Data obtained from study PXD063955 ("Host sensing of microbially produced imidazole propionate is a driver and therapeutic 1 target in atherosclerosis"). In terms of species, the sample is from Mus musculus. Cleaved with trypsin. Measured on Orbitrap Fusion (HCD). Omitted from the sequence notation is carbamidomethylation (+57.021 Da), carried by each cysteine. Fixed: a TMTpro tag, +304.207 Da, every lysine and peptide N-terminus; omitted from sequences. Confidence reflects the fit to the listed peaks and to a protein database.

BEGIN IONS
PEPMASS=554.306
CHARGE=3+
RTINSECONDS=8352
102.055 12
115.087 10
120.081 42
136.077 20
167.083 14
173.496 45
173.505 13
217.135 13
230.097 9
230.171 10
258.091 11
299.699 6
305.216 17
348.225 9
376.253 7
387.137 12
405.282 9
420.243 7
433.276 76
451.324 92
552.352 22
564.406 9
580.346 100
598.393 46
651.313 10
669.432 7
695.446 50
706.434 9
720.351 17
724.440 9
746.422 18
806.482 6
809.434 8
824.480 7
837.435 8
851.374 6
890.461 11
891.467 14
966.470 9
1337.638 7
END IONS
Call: QFPCEPFK
Probability: 99%
PTMs: only the fixed ones
Monoisotopic mass: 1659.8940 Da
Bond coverage: 6 of 7
Organism: Mus musculus
Stretches of unproven order: P3-C4
What each peak is: 451.32 y1; 598.39 y2; 299.70 y2^2; 695.45 y3; 348.23 y3^2; 433.28 b1; 580.35 b2; 837.44 b4; 966.47 b5; 806.48 y4-18; 405.28 a1; 552.35 a2; 809.43 a4; 230.10 int. PC-28; 258.09 int. PC; 387.14 int. PCE; 102.06 immonium E; 120.08 immonium F; 305.22 intact tag